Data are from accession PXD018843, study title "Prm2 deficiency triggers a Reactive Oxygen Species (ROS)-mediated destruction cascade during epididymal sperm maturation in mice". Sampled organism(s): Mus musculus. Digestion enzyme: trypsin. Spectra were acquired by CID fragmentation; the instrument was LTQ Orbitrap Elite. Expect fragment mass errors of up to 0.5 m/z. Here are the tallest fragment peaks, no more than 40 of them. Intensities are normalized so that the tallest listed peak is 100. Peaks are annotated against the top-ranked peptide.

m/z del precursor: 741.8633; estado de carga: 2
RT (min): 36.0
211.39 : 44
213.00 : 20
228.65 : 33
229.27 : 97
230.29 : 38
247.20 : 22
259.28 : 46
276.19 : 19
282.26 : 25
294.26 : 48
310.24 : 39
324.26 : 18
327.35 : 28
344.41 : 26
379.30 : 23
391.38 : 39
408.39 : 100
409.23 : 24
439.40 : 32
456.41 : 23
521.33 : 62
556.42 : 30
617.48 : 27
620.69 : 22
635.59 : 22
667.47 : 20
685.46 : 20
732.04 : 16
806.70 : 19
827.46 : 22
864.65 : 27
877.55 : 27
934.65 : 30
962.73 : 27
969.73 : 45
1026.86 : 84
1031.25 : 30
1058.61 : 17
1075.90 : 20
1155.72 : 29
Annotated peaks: 294.26 = y2+ | 408.39 = y3+ | 521.33 = y4+ | 620.69 = y5+ | 969.73 = y8+ | 1026.86 = y9+ | 1155.72 = y10+ | 229.27 = b2+ | 962.73 = b9+ | 1075.90 = b10+ | 276.19 = y2-H2O+ | 211.39 = b2-H2O+ | 310.24 = b3-H2O+ | 439.40 = b4-H2O+ | 1058.61 = b10-NH3+ | 934.65 = a9+ | 409.23 = y3+ isotope
Proposed peptide: Q[Deamidated]VVEGGYEVLNM[Oxidation]K
P(correct): 0.98
Chemical formula: C64H103N15O23S; Theoretical neutral mass: 1481.7072 Da; Mass error: +3.3 ppm; Share of listed intensity explained: 55%; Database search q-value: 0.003; Precursor neutral mass: 1481.712 Da